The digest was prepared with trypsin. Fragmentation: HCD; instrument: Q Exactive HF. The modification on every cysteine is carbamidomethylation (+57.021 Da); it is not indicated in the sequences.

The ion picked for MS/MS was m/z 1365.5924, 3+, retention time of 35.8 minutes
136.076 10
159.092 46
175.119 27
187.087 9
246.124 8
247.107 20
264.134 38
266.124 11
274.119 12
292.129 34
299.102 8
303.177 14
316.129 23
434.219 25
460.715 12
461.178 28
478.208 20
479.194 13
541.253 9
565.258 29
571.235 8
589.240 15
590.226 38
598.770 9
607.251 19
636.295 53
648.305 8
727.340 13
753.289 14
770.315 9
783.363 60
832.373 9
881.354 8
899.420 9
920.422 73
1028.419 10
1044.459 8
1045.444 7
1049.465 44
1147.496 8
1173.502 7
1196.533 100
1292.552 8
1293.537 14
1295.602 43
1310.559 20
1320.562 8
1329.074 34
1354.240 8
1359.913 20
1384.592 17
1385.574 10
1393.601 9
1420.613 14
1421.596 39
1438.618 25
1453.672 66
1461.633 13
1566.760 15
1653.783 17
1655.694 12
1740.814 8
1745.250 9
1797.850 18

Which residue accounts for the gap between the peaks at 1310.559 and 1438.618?
The residue matching the gap of 128.059 is glutamine (Q), residue mass 128.059.

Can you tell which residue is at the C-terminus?
The residue is arginine (R).

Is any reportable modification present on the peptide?
No modification to report.

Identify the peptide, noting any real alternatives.
1) QYWEYQFQHQPSQEECEGSSLSAVFEHFAMMQR (confidence 99%)

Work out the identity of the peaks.
175.12  y1
303.18  y2
434.22  y3
565.26  y4
636.30  y5
783.36  y6
920.42  y7
460.72  y7++
1049.47  y8
1196.53  y9
598.77  y9++
1295.60  y10
648.31  y10++
1453.67  y12
727.34  y12++
1566.76  y13
1653.78  y14
1740.81  y15
1797.85  y16
899.42  y16++
1329.07  y23++
1461.63  y25++
292.13  b2
478.21  b3
607.25  b4
770.32  b5
1045.44  b7
1173.50  b8
1310.56  b9
1438.62  b10
1320.56  y23-NH3++
1384.59  y24-NH3++
274.12  b2-H2O
461.18  b3-NH3
589.24  b4-H2O
590.23  b4-NH3
753.29  b5-NH3
881.35  b6-NH3
1028.42  b7-NH3
1292.55  b9-H2O
1293.54  b9-NH3
1420.61  b10-H2O
1421.60  b10-NH3
264.13  a2
1359.91  precursor-NH3+++
266.12  QH internal
316.13  WE internal
479.19  YWE internal
541.25  QFQH internal
571.24  PSQEE internal
136.08  imm Y
159.09  imm W